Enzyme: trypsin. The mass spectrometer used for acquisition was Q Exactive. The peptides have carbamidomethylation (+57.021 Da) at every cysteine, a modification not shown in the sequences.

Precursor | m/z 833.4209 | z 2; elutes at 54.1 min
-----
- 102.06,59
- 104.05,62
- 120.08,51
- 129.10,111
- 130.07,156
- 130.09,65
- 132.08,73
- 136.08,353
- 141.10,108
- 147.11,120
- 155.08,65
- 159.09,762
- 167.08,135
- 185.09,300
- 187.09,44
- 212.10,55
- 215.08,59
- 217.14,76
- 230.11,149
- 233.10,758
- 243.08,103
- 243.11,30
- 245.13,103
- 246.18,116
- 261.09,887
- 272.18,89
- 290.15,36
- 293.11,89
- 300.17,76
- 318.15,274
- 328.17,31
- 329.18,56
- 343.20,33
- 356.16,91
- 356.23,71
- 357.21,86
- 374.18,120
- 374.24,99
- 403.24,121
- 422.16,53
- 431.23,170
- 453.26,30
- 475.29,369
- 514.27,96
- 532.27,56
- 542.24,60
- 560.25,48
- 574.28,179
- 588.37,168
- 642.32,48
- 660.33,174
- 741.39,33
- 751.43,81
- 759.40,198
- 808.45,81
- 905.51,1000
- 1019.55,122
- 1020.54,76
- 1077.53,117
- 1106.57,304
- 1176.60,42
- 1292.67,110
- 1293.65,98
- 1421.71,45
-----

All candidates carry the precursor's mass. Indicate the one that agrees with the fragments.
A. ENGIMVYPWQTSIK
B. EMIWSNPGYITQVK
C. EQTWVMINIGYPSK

Choose B, EMIWSNPGYITQVK. The b and y ion matches total 1 for A, 15 for B and 1 for C.

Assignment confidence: 99%
Assigned peaks:
a(1) 102.06
Imm-M 104.05
y(1)-H2O 129.10
y(1)-NH3 130.09
Imm-Y 136.08
y(1) 147.11
int. PG 155.08
Imm-W 159.09
int. NP 212.10
int. TQ 230.11
a(2) 233.10
b(2)-H2O 243.08
y(2) 246.18
b(2) 261.09
int. IW-CO 272.18
int. IW 300.17
int. PGY 318.15
int. TQV 329.18
int. ITQ 343.20
b(3)-H2O 356.16
y(3)-H2O 356.23
y(3)-NH3 357.21
b(3) 374.18
y(3) 374.24
int. PGYI 431.23
y(8) 2+ 453.26
y(4) 475.29
int. PGYIT 532.27
b(4)-H2O 542.24
b(4) 560.25
y(5) 588.37
int. PGYITQ 660.33
y(6) 751.43
y(7) 808.45
y(8) 905.51
y(9) 1019.55
y(10) 1106.57
y(11) 1292.67